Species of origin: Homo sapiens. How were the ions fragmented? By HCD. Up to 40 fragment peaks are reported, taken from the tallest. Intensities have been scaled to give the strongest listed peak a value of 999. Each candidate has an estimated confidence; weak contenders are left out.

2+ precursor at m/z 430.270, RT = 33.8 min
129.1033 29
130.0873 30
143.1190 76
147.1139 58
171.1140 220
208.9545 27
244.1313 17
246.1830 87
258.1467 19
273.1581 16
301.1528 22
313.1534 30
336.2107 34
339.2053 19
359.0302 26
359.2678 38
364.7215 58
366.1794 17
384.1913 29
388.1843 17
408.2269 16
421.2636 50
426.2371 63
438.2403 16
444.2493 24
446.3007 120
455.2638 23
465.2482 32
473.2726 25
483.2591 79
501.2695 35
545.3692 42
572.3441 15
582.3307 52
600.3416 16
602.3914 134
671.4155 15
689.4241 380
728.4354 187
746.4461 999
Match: IGSGVSIVK
Estimated confidence: 0.99
Modifications: none
Formula: C38H70N10O12
Theoretical neutral mass: 858.5175 Da
Intensity explained: 86%
Bonds covered: 8 of 8
From protein: 4'-phosphopantetheine phosphatase (PANK4, Q9NVE7)
Protein positions: 194-202
Ion assignments:
129.1033 29 y1-18
130.0873 30 y1-17
143.1190 76 a2
147.1139 58 y1
171.1140 220 b2
208.9545 27 n/a
244.1313 17 SGV internal
246.1830 87 y2
258.1467 19 b3
273.1581 16 n/a
301.1528 22 GSGV internal
313.1534 30 n/a
336.2107 34 y7-18(2+)
339.2053 19 n/a
359.0302 26 n/a
359.2678 38 y3
364.7215 58 y8-18(2+)
366.1794 17 n/a
384.1913 29 n/a
388.1843 17 n/a
408.2269 16 n/a
421.2636 50 prec-18(2+)
426.2371 63 n/a
438.2403 16 n/a
444.2493 24 n/a
446.3007 120 y4
455.2638 23 n/a
465.2482 32 n/a
473.2726 25 a6
483.2591 79 b6-18
501.2695 35 b6
545.3692 42 y5
572.3441 15 n/a
582.3307 52 n/a
600.3416 16 n/a
602.3914 134 y6
671.4155 15 y7-18
689.4241 380 y7
728.4354 187 y8-18
746.4461 999 y8